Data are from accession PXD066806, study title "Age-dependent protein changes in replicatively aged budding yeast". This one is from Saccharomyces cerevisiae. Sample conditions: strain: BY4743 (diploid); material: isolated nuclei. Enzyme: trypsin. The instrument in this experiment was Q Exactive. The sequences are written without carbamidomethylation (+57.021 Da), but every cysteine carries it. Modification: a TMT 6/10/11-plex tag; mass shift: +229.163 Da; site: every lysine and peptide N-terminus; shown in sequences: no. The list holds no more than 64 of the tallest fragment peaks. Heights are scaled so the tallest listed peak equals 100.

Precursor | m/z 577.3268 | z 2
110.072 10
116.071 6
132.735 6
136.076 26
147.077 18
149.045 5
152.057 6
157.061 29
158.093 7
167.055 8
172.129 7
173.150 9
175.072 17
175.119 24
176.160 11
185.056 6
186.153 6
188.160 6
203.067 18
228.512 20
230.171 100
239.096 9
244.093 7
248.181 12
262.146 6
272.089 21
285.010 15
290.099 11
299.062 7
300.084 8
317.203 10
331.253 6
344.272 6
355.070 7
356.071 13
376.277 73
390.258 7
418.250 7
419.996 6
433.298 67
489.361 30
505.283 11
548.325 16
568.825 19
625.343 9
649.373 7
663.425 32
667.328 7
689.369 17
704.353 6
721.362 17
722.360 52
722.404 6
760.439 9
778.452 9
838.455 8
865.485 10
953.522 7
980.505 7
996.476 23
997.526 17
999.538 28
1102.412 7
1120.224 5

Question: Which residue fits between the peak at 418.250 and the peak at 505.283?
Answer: A gap of 87.033 fits serine (S), residue mass 87.032.

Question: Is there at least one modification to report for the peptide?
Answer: The answer is no.

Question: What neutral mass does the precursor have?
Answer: 1152.639 Da, which is the difference m/z − 1.00728 multiplied by 2.

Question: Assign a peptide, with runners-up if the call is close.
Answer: STSTDGK [0.99]

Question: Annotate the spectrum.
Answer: 230.171 -> intact tag, 317.203 -> b1, 376.277 -> y1, 390.258 -> a2, 418.250 -> b2, 433.298 -> y2, 505.283 -> b3, 548.325 -> y3, 649.373 -> y4, 721.362 -> b5

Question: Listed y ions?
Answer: y1, y2, y3 and y4.

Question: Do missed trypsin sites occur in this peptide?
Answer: There are none.

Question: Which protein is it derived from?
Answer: Histone H2B.1 (HTB1, P02293), residues 25 to 31.

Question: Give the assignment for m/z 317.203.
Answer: That's b1 at m/z 317.203, in other words the first residue (S), charge 1+.